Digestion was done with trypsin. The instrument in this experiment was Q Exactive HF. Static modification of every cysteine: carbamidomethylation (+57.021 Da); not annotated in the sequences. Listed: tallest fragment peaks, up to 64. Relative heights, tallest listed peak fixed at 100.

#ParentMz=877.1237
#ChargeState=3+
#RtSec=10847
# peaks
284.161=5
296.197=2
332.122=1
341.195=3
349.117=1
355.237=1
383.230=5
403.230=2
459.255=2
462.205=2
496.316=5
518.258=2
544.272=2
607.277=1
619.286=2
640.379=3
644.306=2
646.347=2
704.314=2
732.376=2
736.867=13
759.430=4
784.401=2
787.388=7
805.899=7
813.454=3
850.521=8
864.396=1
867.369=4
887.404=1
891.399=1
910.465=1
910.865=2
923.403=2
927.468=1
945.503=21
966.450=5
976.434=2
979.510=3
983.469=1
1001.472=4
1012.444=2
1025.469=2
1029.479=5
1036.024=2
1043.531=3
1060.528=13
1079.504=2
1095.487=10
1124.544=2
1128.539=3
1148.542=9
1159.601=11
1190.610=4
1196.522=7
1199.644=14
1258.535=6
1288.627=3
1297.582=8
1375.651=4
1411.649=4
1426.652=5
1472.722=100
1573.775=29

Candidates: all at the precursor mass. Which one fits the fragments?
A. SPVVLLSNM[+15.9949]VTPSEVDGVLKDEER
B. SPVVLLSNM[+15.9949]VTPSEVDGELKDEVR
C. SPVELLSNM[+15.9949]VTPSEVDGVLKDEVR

B.

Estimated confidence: 0.99
Labelled peaks:
- 284.161: b3
- 296.197: int(PVV)
- 349.117: int(SNM[+15.9949])
- 355.237: a4
- 383.230: b4
- 403.230: y3
- 462.205: int(LSNM[+15.9949])
- 496.316: b5
- 518.258: y4
- 646.347: y5
- 736.867: y13^2+
- 759.430: y6
- 787.388: y14^2+
- 945.503: y8
- 1060.528: y9
- 1159.601: y10
- 1288.627: y11
- 1472.722: y13
- 1573.775: y14